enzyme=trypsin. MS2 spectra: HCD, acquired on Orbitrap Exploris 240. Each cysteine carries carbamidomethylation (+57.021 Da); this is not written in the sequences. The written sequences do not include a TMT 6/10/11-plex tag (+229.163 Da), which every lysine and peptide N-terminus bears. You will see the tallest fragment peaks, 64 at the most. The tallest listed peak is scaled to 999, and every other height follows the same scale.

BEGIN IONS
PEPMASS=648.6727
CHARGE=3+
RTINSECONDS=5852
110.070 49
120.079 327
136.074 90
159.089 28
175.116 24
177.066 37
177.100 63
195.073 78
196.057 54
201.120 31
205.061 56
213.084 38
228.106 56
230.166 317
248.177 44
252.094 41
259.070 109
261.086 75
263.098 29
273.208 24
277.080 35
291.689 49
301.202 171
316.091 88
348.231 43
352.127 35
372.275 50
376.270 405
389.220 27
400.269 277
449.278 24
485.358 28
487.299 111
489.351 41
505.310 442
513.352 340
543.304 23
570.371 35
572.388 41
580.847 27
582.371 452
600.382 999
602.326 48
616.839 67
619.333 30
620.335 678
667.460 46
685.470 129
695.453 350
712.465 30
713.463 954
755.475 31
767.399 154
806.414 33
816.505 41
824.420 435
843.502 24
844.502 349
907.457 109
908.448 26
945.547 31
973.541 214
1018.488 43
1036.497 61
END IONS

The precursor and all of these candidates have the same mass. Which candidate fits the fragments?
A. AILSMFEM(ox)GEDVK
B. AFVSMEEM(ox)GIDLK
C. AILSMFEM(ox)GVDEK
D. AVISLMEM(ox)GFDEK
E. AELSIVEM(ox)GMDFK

Best fit: D
Count of matched b and y ions: 2 for A, 3 for B, 4 for C, 12 for D and 2 for E.

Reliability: very strong, 99%
Labelled peaks: 120.08 is imm(F), 177.07 is internal M(ox)G-CO, 201.12 is internal IS, 205.06 is internal M(ox)G, 230.17 is cleaved tag, 259.07 is internal EM(ox)-H2O, 261.09 is internal ME, 263.10 is internal FD, 273.21 is a1, 277.08 is internal EM(ox), 301.20 is b1, 352.13 is internal M(ox)GF, 372.28 is a2, 376.27 is y1, 400.27 is b2, 485.36 is a3, 487.30 is y2-H2O, 505.31 is y2, 513.35 is b3, 572.39 is a4, 582.37 is b4-H2O, 600.38 is b4, 602.33 is y3-H2O, 620.34 is y3, 685.47 is a5, 695.45 is b5-H2O, 713.46 is b5, 767.40 is y4, 806.41 is y5-H2O, 816.51 is a6, 824.42 is y5, 844.50 is b6, 907.46 is y6-CH4SO, 945.55 is a7, 973.54 is b7, 1036.50 is y7-CH4SO